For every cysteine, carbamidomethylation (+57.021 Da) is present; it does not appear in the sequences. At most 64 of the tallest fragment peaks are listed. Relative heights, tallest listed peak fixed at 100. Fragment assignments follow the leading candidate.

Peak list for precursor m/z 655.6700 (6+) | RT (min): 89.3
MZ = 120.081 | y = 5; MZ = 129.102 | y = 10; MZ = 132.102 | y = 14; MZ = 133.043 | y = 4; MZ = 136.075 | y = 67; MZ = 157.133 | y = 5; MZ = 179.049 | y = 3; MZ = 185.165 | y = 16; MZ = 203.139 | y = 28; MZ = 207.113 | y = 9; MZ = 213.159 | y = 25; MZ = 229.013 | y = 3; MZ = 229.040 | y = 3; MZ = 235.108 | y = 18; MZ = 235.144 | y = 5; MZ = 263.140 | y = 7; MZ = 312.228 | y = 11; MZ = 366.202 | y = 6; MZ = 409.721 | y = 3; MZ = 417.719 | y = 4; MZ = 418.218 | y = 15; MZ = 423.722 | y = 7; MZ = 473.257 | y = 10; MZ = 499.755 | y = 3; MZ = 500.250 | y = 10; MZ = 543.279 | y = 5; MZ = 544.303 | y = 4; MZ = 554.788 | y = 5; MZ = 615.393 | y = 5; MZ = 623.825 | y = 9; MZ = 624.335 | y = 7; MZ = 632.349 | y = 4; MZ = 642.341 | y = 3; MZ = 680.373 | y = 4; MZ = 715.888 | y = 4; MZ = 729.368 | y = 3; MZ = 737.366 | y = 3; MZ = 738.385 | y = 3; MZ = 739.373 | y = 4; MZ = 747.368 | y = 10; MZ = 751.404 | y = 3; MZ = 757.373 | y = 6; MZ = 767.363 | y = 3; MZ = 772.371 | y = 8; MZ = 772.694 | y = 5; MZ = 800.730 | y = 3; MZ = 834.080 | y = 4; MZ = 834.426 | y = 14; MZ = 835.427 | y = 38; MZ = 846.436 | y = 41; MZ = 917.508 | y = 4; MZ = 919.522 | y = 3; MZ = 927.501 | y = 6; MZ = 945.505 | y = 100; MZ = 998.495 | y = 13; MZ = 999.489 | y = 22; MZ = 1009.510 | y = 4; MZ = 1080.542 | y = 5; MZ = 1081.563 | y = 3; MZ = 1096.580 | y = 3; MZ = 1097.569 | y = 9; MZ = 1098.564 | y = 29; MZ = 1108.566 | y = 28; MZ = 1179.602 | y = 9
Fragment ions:
615.393: y5
623.825: y11^2+
680.373: y12^2+
715.888: y13^2+
751.404: y14^2+
543.279: b5
642.341: b6
757.373: b7
999.489: b9
500.250: b9^2+
772.371: b22^3+
129.102: y1-18
263.140: b5-18^2+
624.335: b6-18
739.373: b7-18
133.043: Imm-C(cam)
Plausible peptides:
- KLADDVDLEQVANETHGHVGADLAALCSEAALQAIRK (0.90)
Mods: only the fixed ones; Monoisotopic mass: 3927.9749 Da; Error: +0.4 ppm; Share of listed intensity explained: 15%; Bond coverage: 10 of 36; Protein: Transitional endoplasmic reticulum ATPase (VCP, P55072); Precursor neutral mass: 3927.976 Da; Residues whose order the peaks leave open: K1-D5, L8-E9, Q10-D22, C27-L32, Q33-K37
Likely interfering peptide: KTVTAMDVVYAL (2+, m/z 655.86): y1 132.102, y2 203.139, y3 366.202, b7 747.368, b8 846.436, b9 945.505, b10 1108.566, b11 1179.602

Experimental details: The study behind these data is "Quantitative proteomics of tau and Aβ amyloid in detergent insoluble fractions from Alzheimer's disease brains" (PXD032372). The sample was obtained from Homo sapiens. Sample conditions: material: frontal cortex; clinical group: Alzheimer's disease. Cleaved with Lys-N. Instrument: Orbitrap Eclipse (fragmentation by HCD).